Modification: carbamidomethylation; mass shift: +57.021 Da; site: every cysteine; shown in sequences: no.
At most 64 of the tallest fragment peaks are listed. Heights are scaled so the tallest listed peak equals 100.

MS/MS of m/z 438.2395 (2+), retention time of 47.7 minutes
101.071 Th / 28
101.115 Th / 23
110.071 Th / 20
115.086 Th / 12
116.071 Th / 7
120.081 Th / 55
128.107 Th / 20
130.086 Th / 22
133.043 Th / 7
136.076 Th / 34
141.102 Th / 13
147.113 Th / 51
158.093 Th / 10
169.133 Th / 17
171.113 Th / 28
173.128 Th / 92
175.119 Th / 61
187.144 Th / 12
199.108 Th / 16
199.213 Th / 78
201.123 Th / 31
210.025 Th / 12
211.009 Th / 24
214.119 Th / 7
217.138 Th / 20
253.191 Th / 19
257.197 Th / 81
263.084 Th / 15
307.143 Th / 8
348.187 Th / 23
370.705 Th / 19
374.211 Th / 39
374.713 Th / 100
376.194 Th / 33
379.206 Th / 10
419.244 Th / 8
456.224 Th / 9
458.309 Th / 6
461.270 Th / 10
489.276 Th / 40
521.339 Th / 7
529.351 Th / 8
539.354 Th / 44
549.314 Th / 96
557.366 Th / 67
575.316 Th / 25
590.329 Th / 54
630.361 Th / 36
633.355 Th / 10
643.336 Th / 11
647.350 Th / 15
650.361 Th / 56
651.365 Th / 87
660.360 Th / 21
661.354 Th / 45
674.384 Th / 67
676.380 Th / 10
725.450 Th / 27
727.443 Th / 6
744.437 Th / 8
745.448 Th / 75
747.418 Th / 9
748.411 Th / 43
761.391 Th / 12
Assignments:
549.31: y5
175.12: y1
650.36: y6
120.08: immonium F
374.21: y7 2+
101.07: a2
158.09: y1-NH3
379.21: y3
747.42: y7
Peptide call: GAPTGLGFR (confident, 99%)
Modified residues: none | Formula: C39H62N12O11 | Bond coverage: 5 of 8 | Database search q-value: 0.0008 | Protein's organism: Drosophila melanogaster | Neutral mass: 874.464 Da

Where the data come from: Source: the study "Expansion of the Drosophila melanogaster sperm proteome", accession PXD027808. The sample is from Drosophila melanogaster. The protease used was trypsin. The instrument was Q Exactive.